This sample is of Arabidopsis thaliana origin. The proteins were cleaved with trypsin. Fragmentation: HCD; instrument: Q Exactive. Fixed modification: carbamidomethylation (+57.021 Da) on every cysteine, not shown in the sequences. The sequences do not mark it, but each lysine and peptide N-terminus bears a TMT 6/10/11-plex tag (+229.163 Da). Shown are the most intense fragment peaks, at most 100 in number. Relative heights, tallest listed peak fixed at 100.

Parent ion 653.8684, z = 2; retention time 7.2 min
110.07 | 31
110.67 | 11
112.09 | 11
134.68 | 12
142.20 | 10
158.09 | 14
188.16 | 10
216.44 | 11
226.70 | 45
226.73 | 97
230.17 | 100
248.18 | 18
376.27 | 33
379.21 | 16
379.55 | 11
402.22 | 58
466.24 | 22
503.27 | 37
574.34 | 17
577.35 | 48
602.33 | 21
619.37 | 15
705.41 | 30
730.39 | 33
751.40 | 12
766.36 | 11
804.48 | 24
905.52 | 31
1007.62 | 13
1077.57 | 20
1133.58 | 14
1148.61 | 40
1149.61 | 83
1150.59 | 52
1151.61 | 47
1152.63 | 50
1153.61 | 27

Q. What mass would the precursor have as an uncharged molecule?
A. 1305.722 Da, calculated as (m/z − 1.00728) × 2.

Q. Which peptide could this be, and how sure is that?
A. GDTVQGGSK, probability 99%

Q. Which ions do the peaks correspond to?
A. 230.17 -> intact tag; 402.22 -> b2; 577.35 -> y4; 503.27 -> b3; 376.27 -> y1; 730.39 -> b5; 905.52 -> y7; 705.41 -> y5; 804.48 -> y6; 602.33 -> b4; 574.34 -> a4

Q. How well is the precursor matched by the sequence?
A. Theoretical m/z 653.8720; mass error -5.5 ppm.

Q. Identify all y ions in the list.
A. y1, y4, y5, y6 and y7.

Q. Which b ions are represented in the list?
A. b2, b3, b4 and b5.

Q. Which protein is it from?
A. Elongation factor P (EF-P) family protein (At3g08740, A0A654F590), residues 193 to 201; it is shared, with other genes numbering 3.